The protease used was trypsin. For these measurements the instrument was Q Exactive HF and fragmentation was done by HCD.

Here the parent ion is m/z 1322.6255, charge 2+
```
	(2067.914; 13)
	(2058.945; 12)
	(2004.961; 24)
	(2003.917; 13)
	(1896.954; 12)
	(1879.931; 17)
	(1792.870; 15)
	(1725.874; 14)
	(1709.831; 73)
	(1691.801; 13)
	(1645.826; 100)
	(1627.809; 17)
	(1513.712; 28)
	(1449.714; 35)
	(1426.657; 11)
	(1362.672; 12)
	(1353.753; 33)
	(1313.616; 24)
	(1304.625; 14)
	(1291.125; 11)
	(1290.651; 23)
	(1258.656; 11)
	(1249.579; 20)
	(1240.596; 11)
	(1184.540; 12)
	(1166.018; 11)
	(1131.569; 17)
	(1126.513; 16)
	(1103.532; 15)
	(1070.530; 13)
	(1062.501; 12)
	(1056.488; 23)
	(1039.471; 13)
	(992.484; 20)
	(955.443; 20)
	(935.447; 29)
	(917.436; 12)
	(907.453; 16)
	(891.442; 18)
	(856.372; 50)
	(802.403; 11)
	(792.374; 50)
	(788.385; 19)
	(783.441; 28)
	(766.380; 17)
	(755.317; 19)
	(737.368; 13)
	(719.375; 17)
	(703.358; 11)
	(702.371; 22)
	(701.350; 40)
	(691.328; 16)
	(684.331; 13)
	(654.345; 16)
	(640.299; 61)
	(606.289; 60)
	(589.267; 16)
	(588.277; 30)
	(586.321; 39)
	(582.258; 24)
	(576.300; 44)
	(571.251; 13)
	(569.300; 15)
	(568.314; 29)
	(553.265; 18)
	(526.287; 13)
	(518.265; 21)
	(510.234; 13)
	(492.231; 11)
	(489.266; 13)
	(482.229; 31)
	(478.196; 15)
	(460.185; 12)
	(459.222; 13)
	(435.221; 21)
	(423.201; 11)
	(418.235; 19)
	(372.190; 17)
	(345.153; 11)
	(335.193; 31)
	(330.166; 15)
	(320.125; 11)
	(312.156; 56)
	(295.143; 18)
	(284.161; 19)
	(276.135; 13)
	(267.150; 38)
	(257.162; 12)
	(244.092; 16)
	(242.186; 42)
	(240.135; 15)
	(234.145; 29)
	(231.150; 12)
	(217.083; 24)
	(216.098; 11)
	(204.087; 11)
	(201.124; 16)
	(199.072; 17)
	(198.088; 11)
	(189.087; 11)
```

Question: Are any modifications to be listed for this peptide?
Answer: Yes. Reportable: oxidation on M21.

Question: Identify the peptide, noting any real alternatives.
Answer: DTLKQDSFPVSLEQTVTDSAM[+15.9949]TSK - near certain, 99%

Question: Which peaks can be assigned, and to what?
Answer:
- 234.145: y2
- 335.193: y3
- 482.229: y4
- 553.265: y5
- 640.299: y6
- 755.317: y7
- 856.372: y8
- 955.443: y9
- 1056.488: y10
- 1184.540: y11
- 1426.657: y13
- 1513.712: y14
- 1709.831: y16
- 2058.945: y19
- 217.083: b2
- 330.166: b3
- 586.321: b5
- 701.350: b6
- 788.385: b7
- 935.447: b8
- 1131.569: b10
- 2004.961: b18
- 1249.579: b23(2+)
- 489.266: y5-64
- 576.300: y6-64
- 691.328: y7-64
- 792.374: y8-64
- 891.442: y9-64
- 992.484: y10-64
- 1039.471: y10-17
- 1362.672: y13-64
- 1449.714: y14-64
- 1645.826: y16-64
- 1691.801: y16-18
- 1879.931: y18-64
- 199.072: b2-18
- 312.156: b3-18
- 568.314: b5-18
- 569.300: b5-17
- 917.436: b8-18
- 1240.596: b23-18(2+)
- 189.087: a2
- 907.453: a8
- 1313.616: p-18(2+)
- 201.124: int. SL
- 216.098: int. QD-28
- 242.186: int. LK
- 244.092: int. QD
- 257.162: int. KQ
- 284.161: int. PVS
- 320.125: int. AM[+15.9949]T
- 372.190: int. KQD
- 459.222: int. KQDS
- 478.196: int. QDSF
- 526.287: int. PVSLE
- 654.345: int. PVSLEQ

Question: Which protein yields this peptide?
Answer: Microtubule-associated protein (MAP2, A0ABI7YUH5), residues 657 to 680.

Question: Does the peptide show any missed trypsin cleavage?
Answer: 1, located after K4.

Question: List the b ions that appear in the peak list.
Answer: b2, b3, b5, b6, b7, b8, b10, b18 and b23.

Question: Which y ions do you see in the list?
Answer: y2, y3, y4, y5, y6, y7, y8, y9, y10, y11, y13, y14, y16 and y19.